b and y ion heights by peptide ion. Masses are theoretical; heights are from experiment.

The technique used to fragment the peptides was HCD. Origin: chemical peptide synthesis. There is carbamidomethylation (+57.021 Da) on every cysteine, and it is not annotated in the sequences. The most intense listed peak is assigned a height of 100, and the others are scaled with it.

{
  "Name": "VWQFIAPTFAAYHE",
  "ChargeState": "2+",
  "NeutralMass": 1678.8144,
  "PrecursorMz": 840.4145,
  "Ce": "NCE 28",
  "peakList": [[285.119, 14, "y2"], [286.155, 50, "b2"], [414.214, 66, "b3"], [448.183, 13, "y3"], [468.217, 6, "y8^2+"], [503.735, 3, "y9^2+"], [519.220, 10, "y4"], [561.282, 32, "b4"], [590.257, 9, "y5"], [674.366, 12, "b5"], [697.841, 4, "y12^2+"], [737.325, 6, "y6"], [745.403, 10, "b6"], [790.880, 1, "y13^2+"], [838.373, 5, "y7"], [935.426, 100, "y8"], [1006.463, 95, "y9"], [1119.547, 44, "y10"], [1266.615, 44, "y11"], [1394.674, 11, "y12"]]
}

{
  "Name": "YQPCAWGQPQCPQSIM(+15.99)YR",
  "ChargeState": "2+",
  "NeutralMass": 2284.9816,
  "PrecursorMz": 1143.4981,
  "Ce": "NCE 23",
  "peakList": [[175.119, 2, "y1"], [292.129, 4, "b2"], [338.182, 1, "y2"], [485.218, 5, "y3"], [620.250, 4, "b5"], [685.334, 2, "y5"], [806.329, 8, "b6"], [863.350, 4, "b7"], [910.445, 11, "y7"], [991.409, 23, "b8"], [997.937, 100, "y16^2+"], [1070.476, 4, "y8"], [1216.520, 2, "b10"], [1295.587, 28, "y10"], [1376.551, 3, "b11"], [1423.646, 2, "y11"], [1480.667, 6, "y12"], [1666.746, 1, "y13"]]
}

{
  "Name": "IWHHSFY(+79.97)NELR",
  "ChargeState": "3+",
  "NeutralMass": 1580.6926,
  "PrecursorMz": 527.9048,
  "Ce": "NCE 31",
  "peakList": [[175.119, 40, "y1"], [288.203, 32, "y2"], [300.171, 5, "b2"], [404.698, 4, "b6^2+"], [417.246, 5, "y3"], [437.230, 11, "b3"], [461.197, 17, "y6^2+"], [504.713, 3, "y7^2+"], [531.289, 18, "y4"], [573.242, 61, "y8^2+"], [583.234, 3, "b8^2+"], [641.772, 100, "y9^2+"], [661.320, 24, "b5"], [734.812, 82, "y10^2+"], [774.318, 28, "y5"], [808.389, 4, "b6"], [921.387, 22, "y6"], [1008.419, 70, "y7"], [1145.478, 48, "y8"]]
}

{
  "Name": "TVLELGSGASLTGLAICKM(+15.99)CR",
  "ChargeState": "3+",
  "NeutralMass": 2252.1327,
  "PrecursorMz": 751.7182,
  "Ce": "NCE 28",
  "peakList": [[175.119, 3, "y1"], [201.123, 60, "b2"], [314.207, 20, "b3"], [443.250, 20, "b4"], [482.185, 4, "y3"], [534.262, 1, "y8^2+"], [562.772, 2, "y9^2+"], [610.280, 3, "y4"], [613.296, 7, "y10^2+"], [669.838, 4, "y11^2+"], [713.354, 13, "y12^2+"], [748.873, 6, "y13^2+"], [770.311, 11, "y5"], [777.383, 23, "y14^2+"], [820.899, 23, "y15^2+"], [849.410, 100, "y16^2+"], [883.395, 8, "y6"], [905.952, 61, "y17^2+"], [954.432, 13, "y7"], [970.474, 33, "y18^2+"], [1027.016, 39, "y19^2+"], [1067.516, 4, "y8"], [1124.537, 14, "y9"], [1225.585, 11, "y10"], [1338.669, 3, "y11"], [1425.701, 3, "y12"]]
}